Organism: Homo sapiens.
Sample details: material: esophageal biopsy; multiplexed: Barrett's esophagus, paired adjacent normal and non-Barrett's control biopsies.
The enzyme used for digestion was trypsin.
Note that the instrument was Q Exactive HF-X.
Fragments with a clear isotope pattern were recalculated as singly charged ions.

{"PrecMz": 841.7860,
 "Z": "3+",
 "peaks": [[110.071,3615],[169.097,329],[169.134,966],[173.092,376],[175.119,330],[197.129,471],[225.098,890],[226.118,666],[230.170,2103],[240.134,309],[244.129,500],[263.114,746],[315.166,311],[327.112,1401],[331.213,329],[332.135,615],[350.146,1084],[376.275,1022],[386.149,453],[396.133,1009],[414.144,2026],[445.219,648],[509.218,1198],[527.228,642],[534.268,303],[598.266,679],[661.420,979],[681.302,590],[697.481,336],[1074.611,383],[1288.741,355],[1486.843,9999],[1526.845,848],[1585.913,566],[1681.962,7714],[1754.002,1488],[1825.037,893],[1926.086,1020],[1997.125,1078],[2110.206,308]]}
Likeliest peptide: [Acetyl]-M[Oxidation]HSLATAAPVPTTLAQVDREK[TMT6plex]
How sure: 99%
Next best: none close
Molecular formula: C106[13C]4H184N29[15N]O35S | Monoisotopic mass: 2522.3366 Da | Error: -0.2 ppm | From protein: CCR4-NOT transcription complex subunit 9 (CNOT9, Q92600) | Position in protein: 1-21 | Protein's organism: Homo sapiens | Measured neutral mass: 2522.336 Da | Stretches of unproven order: M1-H2, A8-P9, P11-T12, T13-L14, A15-D18, R19-E20
Assigned peaks: y1 at 376.275 | y3 at 661.420 | y3 2+ at 331.213 | y7 at 1074.611 | y9 at 1288.741 | y11 at 1486.843 | y12 at 1585.913 | y14 at 1754.002 | y15 at 1825.037 | y16 at 1926.086 | y17 at 1997.125 | y18 at 2110.206 | b2 at 327.112 | b3 at 414.144 | b4 at 527.228 | b5 at 598.266 | b2-CH4SO at 263.114 | b3-CH4SO at 350.146 | b3-H2O at 396.133 | b4-H2O at 509.218 | b5-CH4SO at 534.268 | b6-H2O at 681.302 | a3 at 386.149 | internal AP at 169.097 | internal PV-CO at 169.134 | internal AT at 173.092 | internal PV at 197.129 | internal HS at 225.098 | internal ATA-H2O at 226.118 | internal AAP at 240.134 | internal ATA at 244.129 | internal ATAA at 315.166 | Imm-H at 110.071 | intact tag at 230.170